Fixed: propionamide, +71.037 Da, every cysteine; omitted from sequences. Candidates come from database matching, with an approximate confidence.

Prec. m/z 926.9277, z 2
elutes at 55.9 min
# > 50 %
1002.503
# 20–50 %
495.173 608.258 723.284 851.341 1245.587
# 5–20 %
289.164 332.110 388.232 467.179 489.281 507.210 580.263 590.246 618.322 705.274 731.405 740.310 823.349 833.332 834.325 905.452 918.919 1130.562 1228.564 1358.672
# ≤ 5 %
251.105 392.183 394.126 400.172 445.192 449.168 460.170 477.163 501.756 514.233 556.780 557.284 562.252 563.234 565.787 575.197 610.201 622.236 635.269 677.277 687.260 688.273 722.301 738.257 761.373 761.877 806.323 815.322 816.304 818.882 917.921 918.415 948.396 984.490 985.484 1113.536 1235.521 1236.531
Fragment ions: 289.164 y2 +NR, 388.232 y3 +V, 489.281 y4 +T, 618.322 y5 +E, 731.405 y6 +L, 905.452 y7 +C, 1002.503 y8 +P, 501.756 y8++, 1130.562 y9 +Q, 565.787 y9++, 1245.587 y10 +D, 1358.672 y11 +L, 761.373 y12++ +Y, 818.882 y13++ +D, 332.110 b3 +TDD, 495.173 b4 +Y, 608.258 b5 +L, 723.284 b6 +D, 851.341 b7 +Q, 948.396 b8 +P, 1235.521 b10 +CL, 984.490 y8-H2O, 985.484 y8-NH3, 1113.536 y9-NH3, 556.780 y9-H2O++, 1228.564 y10-NH3, 477.163 b4-H2O, 590.246 b5-H2O, 705.274 b6-H2O, 833.332 b7-H2O, 834.325 b7-NH3, 467.179 a4, 580.263 a5, 823.349 a7, 917.921 precursor-H2O++, 918.415 precursor-NH3++, 392.183 int(DYL), 394.126 int(DDY), 507.210 int(DDYL), 514.233 int(PCLE), 557.284 y9-H2O++ isotope, 761.877 y12++ isotope, 918.919 precursor-NH3++ isotope, 1236.531 b10 isotope
Match: TDDYLDQPCLETVNR, 99%
Molecular formula: C77H121N21O30S; Calculated monoisotopic mass: 1851.8309 Da; Mass error: +5.4 ppm; Explained intensity: 89%; Cleavages seen: 12 of 14; From protein: Rab GDP dissociation inhibitor alpha (GDI1, P31150); Protein positions: 194-208; Protein's organism: Homo sapiens; Measured neutral mass: 1851.841 Da; Order taken from the database: T1-D2, N14-R15

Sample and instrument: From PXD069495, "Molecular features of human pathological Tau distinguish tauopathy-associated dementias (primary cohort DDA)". The sample was sourced from Homo sapiens. The sample: material: cerebral cortex; clinical group: Alzheimer disease; extract: sarkosyl-insoluble fraction. For digestion, trypsin was used. MS/MS acquired on timsTOF Pro.